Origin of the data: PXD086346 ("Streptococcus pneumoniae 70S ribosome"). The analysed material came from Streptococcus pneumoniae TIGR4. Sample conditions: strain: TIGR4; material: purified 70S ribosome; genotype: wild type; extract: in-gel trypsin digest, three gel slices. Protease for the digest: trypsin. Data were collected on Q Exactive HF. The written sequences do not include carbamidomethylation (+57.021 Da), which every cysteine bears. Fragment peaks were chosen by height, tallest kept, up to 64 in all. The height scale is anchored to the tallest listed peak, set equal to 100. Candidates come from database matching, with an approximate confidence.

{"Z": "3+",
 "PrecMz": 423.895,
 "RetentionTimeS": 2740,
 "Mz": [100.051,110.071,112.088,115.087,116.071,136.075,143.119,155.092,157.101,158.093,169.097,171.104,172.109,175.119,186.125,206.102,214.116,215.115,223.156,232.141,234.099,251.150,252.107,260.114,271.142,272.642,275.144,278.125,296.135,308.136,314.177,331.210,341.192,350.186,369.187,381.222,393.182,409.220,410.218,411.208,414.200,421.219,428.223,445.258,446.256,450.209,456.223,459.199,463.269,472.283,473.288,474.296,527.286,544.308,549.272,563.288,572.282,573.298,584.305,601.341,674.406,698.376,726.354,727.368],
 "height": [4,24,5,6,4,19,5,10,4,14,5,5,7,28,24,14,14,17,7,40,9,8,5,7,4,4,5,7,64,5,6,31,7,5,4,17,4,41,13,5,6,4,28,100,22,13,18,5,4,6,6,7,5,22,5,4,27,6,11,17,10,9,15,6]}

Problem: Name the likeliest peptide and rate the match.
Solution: GTHIYPGVNVGR, very strong, 99%

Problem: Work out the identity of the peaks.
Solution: 110.071 imm. H | 112.088 imm. R-NH3 | 136.075 imm. Y | 158.093 y1-NH3 | 175.119 y1 | 186.125 int. VN-CO | 214.116 int. VN | 215.115 y2-NH3 | 223.156 int. HI-CO | 232.141 y2 | 251.150 int. HI | 271.142 int. GVN | 278.125 b3-H2O | 296.135 b3 | 314.177 y3-NH3 | 331.210 y3 | 341.192 y7-NH3^2 | 381.222 a4 | 409.220 b4 | 428.223 y4-NH3 | 527.286 y5-NH3 | 572.282 b5 | 601.341 y6 | 726.354 b7

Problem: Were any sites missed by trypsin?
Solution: No, none.

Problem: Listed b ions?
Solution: b3, b4, b5 and b7.

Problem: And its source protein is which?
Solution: Large ribosomal subunit protein bL27 (rpmA, P66135), residues 50 to 61.